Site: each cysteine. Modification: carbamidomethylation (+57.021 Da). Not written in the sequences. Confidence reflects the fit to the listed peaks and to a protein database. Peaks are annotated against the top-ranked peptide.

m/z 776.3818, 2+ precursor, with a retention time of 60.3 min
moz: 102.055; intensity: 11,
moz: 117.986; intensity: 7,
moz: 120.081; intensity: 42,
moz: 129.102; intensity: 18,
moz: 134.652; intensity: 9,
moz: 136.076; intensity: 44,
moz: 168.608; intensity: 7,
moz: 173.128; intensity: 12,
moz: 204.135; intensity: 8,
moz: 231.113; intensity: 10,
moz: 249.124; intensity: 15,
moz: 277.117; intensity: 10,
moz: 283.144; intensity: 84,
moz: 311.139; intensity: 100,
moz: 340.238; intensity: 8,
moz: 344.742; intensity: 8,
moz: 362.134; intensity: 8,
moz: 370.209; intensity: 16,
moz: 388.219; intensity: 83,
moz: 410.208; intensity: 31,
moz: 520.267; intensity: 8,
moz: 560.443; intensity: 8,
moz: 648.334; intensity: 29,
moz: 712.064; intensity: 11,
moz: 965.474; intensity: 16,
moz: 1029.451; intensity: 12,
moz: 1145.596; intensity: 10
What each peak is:
| m/z | ion |
|---|---|
| 204.135 | y2 |
| 388.219 | y4 |
| 648.334 | y6 |
| 311.139 | b2 |
| 410.208 | b3 |
| 129.102 | y1-H2O |
| 370.209 | y4-H2O |
| 965.474 | y9-CH4SO |
| 283.144 | a2 |
| 120.081 | F immonium |
| 136.076 | Y immonium |
Candidate sequences:
1) FYVLSM[+15.9949]FPYPSGK	very strong, 99%
Bonds covered: 5 of 12
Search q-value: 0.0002
Observed mass: 1550.749 Da
Order not fixed by the main ion series: F1-Y2, L4-F7, P8-Y9, P10-S11, G12-K13

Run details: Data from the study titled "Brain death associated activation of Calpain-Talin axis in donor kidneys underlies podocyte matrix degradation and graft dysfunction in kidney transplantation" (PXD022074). Taxonomy: Homo sapiens. Sample conditions: run type: fraction series; material: kidney cortex biopsy, pooled; fraction: gel slice 08. Proteolytic enzyme: trypsin. Instrument for these spectra: Q Exactive HF.